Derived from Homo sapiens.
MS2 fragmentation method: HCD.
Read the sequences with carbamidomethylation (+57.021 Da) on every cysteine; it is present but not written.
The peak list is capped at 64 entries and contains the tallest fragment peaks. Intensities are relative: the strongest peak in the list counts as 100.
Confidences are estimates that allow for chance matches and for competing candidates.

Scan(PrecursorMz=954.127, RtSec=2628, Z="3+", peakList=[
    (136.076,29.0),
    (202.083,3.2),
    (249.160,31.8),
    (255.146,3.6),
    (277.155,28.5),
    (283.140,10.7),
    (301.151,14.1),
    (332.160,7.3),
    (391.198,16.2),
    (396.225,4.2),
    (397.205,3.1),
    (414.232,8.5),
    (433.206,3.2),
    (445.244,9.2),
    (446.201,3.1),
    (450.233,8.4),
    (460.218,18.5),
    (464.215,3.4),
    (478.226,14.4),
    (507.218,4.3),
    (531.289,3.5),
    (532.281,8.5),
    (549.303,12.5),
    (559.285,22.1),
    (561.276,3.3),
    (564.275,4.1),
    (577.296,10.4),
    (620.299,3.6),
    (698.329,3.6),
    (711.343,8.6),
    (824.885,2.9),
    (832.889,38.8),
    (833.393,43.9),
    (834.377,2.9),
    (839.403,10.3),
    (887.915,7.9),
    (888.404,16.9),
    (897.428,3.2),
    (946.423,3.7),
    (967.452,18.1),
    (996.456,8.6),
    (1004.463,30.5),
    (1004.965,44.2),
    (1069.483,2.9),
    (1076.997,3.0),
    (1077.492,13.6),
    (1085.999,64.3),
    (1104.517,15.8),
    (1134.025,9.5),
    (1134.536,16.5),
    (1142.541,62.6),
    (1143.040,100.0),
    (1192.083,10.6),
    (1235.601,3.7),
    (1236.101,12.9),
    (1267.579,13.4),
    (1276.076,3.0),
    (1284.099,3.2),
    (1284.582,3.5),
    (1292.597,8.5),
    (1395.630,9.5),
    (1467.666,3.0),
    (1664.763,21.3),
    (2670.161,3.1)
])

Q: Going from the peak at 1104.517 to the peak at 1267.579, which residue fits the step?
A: It works out to 163.062, which fits tyrosine (Y) (residue mass 163.063).

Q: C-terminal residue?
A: R, arginine.

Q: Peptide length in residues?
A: Number of residues: 24.

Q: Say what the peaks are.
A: immonium Y (136.076), internal NS (202.083), a2 (249.160), b2 (277.155), internal NSV-H2O (283.140), internal NSV (301.151), y3-NH3 (332.160), b3 (391.198), internal LNSV (414.232), y4-NH3 (433.206), y4 (450.233), b4-H2O (460.218), internal TAQY (464.215), b4 (478.226), internal YTNQ (507.218), a5 (549.303), b5-H2O (559.285), y5 (564.275), b5 (577.296), y11++ (698.329), y6 (711.343), y14++ (832.889), y14++ isotope (833.393), y7 (839.403), y15-H2O++ (887.915), y15-NH3++ (888.404), y8 (967.452), y17++ (1004.463), y17++ isotope (1004.965), y18-H2O++ (1076.997), y18-NH3++ (1077.492), y18++ (1085.999), y9 (1104.517), y19-NH3++ (1134.025), y19-NH3++ isotope (1134.536), y19++ (1142.541), y19++ isotope (1143.040), y20++ (1192.083), y21++ (1235.601), y10 (1267.579), y22-NH3++ (1284.099), y22++ (1292.597), y11 (1395.630), y14 (1664.763)

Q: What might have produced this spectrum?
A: YLNSVIYTNQPTAQYHQQFNTSSR
ID confidence: 0.99